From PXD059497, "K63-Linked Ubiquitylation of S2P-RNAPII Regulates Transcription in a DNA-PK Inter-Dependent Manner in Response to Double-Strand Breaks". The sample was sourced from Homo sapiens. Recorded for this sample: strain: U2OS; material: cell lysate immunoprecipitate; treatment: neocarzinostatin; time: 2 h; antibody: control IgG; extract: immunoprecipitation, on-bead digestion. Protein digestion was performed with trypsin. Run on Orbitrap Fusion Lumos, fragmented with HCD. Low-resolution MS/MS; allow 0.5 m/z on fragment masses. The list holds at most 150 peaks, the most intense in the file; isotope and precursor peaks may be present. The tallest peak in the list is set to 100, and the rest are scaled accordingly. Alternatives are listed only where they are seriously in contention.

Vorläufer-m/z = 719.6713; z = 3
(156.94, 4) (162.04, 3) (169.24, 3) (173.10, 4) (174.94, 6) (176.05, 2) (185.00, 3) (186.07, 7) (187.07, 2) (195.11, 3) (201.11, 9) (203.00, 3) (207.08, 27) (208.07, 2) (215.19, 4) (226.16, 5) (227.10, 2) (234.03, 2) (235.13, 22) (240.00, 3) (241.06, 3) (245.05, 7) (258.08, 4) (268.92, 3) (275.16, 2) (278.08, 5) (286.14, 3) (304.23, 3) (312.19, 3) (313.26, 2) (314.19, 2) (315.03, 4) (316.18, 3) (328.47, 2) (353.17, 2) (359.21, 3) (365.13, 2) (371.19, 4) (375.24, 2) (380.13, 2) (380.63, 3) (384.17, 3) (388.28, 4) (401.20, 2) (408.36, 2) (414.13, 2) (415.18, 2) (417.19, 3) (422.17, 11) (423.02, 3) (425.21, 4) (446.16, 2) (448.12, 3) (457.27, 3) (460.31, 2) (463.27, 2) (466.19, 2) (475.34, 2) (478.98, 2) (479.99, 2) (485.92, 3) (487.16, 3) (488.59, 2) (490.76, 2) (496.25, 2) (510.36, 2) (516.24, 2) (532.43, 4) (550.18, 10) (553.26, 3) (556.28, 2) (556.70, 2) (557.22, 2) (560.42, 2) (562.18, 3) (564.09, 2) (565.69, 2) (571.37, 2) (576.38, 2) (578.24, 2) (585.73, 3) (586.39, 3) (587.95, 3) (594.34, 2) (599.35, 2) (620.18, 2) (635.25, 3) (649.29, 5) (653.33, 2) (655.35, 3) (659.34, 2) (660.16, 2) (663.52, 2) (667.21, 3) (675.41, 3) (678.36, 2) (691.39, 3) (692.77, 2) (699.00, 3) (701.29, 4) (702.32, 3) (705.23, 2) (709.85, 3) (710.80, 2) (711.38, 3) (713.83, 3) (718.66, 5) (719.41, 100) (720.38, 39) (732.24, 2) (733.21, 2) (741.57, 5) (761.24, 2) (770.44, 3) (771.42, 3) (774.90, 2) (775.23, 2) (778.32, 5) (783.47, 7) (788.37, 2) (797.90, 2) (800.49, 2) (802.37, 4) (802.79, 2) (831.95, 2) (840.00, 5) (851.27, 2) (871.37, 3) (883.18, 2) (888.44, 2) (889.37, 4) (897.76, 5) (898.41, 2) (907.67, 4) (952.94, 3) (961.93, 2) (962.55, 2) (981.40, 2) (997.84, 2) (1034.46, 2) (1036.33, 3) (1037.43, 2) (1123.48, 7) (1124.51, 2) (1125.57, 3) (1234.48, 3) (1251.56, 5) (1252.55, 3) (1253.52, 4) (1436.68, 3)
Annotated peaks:
a_2: 207.08
b_2: 235.13
y_4: 422.17
y_5: 550.18
y_10: 1123.48
y_14++: 783.47
y_2: 278.08
y_11: 1251.56
y_15++: 840.00
y_6: 649.29
y_13: 1436.68
y_10++: 562.18
y_4 13C: 423.02
y_11 13C: 1252.55
y_17++: 961.93
y_10 13C: 1124.51
y_3: 365.13
y_15+++: 560.42
y_10+++: 375.24
b_9: 1034.46
Sequences that fit:
- YAEDIEGKQSEEEVKGSMK | 99%
Modifications: none; Calculated monoisotopic mass: 2155.9943 Da; Precursor error: -1.0 ppm; Backbone bonds with an ion: 11 of 18; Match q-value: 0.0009; Source protein: Chromodomain-helicase-DNA-binding protein 9 (CHD9, Q3L8U1); Position in protein: 645-663; Species: Homo sapiens; Measured neutral mass: 2155.992 Da; Residues whose order the peaks leave open: Y1-A2, E3-D4, G7-K8, S10-E13, M18-K19